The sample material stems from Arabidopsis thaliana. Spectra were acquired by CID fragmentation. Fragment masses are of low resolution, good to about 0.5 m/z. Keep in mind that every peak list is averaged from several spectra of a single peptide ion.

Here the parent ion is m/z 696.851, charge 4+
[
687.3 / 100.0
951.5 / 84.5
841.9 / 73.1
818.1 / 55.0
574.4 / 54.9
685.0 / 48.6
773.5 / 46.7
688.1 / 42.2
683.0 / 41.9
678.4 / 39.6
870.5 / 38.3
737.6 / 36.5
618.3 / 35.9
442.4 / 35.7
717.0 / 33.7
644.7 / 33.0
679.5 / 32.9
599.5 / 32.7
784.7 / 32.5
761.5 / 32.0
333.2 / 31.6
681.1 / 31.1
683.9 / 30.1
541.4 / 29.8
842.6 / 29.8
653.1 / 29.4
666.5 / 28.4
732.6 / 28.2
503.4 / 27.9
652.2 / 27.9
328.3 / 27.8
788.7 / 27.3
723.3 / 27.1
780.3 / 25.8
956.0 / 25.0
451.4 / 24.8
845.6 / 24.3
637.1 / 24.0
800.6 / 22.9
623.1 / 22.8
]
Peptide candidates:
* [+304.2054]-GLVPLVGSYDESWC[+57.0215]Q[+0.9840]GLDGLASR: high
Modified residues: an iTRAQ 8-plex tag on the N-terminus, carbamidomethylation on C14 and deamidation on Q15 | Chemical formula: C115[13C]7H190N31[15N]O40S | Intensity explained: 22% | Cleavages seen: 7 of 22 | Source protein: Fructose-bisphosphate aldolase 1, chloroplastic (FBA1, Q9SJU4) | Location: 151-173 | Organism: Arabidopsis thaliana | Residues whose order the peaks leave open: G1-V3, P4-L5, G7-S12, W13-L17, G19-L20, A21-R23
Peak identities:
[
687.3 / 100.0 none
951.5 / 84.5 y17++
841.9 / 73.1 none
818.1 / 55.0 none
574.4 / 54.9 b3
685.0 / 48.6 none
773.5 / 46.7 none
688.1 / 42.2 none
683.0 / 41.9 none
678.4 / 39.6 none
870.5 / 38.3 none
737.6 / 36.5 none
618.3 / 35.9 y6
442.4 / 35.7 none
717.0 / 33.7 none
644.7 / 33.0 none
679.5 / 32.9 none
599.5 / 32.7 none
784.7 / 32.5 b5
761.5 / 32.0 b12++
333.2 / 31.6 y3
681.1 / 31.1 none
683.9 / 30.1 none
541.4 / 29.8 none
842.6 / 29.8 none
653.1 / 29.4 none
666.5 / 28.4 none
732.6 / 28.2 none
503.4 / 27.9 y5
652.2 / 27.9 none
328.3 / 27.8 none
788.7 / 27.3 none
723.3 / 27.1 none
780.3 / 25.8 none
956.0 / 25.0 none
451.4 / 24.8 none
845.6 / 24.3 b13-H2O++
637.1 / 24.0 none
800.6 / 22.9 none
623.1 / 22.8 none
]